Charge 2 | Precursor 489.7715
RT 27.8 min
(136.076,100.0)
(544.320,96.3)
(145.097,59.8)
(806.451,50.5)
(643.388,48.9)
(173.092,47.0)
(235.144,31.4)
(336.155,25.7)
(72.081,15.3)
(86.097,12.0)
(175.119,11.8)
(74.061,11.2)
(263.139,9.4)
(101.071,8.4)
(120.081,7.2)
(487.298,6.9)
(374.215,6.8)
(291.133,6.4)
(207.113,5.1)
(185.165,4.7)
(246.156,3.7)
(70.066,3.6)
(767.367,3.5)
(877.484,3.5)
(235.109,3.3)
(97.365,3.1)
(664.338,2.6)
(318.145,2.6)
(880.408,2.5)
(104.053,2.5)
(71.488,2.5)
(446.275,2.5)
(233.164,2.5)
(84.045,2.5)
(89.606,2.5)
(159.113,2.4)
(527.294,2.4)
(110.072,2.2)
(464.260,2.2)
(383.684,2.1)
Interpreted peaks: 72.081 immonium V | 74.061 a1+ | 84.045 immonium Q-NH3 | 86.097 immonium L/I | 101.071 immonium Q | 136.076 immonium Y | 145.097 a2+ | 173.092 b2+ | 175.119 y1+ | 207.113 internal-AY-CO | 235.109 internal-AY | 235.144 internal-YV-CO | 246.156 y2+ | 263.139 internal-YV | 318.145 b3-H2O+ | 336.155 b3+ | 374.215 y3+ | 487.298 y4+ | 527.294 y5-NH3+ | 544.320 y5+ | 643.388 y6+ | 806.451 y7+ | 877.484 y8+
Assignment: TAYVGLQAR, probability 99%
Modifications: none
Formula: C43H71N13O13
Precursor mass error: -1.0 ppm
Intensity explained: 91%
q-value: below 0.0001
From protein: TonB-dependent receptor (Pden_1368, A1B1S5)
Taxon: Paracoccus denitrificans
Precursor neutral mass: 977.528 Da

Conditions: organism=Paracoccus denitrificans SD1. Sample details: material: cells. Proteolytic enzyme: trypsin. Setup: Orbitrap Exploris 480, HCD.